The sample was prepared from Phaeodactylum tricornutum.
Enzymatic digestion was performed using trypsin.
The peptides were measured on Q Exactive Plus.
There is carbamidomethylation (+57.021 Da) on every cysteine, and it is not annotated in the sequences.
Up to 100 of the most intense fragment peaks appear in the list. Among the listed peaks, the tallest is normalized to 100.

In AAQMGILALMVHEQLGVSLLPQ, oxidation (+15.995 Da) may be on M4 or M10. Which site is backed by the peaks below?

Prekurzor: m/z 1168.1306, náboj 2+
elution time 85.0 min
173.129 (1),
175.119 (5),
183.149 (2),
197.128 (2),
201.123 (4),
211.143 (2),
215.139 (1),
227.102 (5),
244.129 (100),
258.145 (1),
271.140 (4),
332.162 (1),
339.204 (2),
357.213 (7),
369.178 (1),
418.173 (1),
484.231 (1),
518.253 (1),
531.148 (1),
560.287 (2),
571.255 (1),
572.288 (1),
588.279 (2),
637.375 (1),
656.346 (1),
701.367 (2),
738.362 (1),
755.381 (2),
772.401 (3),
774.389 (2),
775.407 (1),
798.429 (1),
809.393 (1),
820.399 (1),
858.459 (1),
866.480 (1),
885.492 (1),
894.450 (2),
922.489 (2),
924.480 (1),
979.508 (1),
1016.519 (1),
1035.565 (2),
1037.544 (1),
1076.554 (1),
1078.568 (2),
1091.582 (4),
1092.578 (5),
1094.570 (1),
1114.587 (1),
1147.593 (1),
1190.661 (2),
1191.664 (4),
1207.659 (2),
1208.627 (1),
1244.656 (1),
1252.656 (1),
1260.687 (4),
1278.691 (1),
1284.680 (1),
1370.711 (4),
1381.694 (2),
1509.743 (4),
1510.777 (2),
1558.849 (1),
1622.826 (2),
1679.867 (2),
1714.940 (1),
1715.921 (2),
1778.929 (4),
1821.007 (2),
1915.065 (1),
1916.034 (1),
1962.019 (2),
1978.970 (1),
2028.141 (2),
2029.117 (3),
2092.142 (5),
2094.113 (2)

Agreement with b6 at 588.279, b7 at 701.367 and b8 at 772.401 is found for M4 but not for M10. The site is M4, and the peptide is written AAQM(+15.99)GILALMVHEQLGVSLLPQ.

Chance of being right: 99%
Matched peaks:
173.129: SL-CO internal
183.149: LP-CO internal
201.123: SL internal
211.143: LP internal
227.102: y2-NH3
244.129: y2
271.140: b3
339.204: y3-H2O
357.213: y3
418.173: b4
560.287: a6
571.255: b6-NH3
588.279: b6
701.367: b7
755.381: b14^2
772.401: b8
885.492: b9
924.480: b18-H2O^2
1016.519: b10
1037.544: b20-H2O^2
1252.656: b12
1381.694: b13
1509.743: b14
1558.849: b15-CH4SO
1622.826: b15
1679.867: b16
1714.940: b17-CH4SO
1778.929: b17
1962.019: b19-NH3
2028.141: b20-CH4SO
2092.142: b20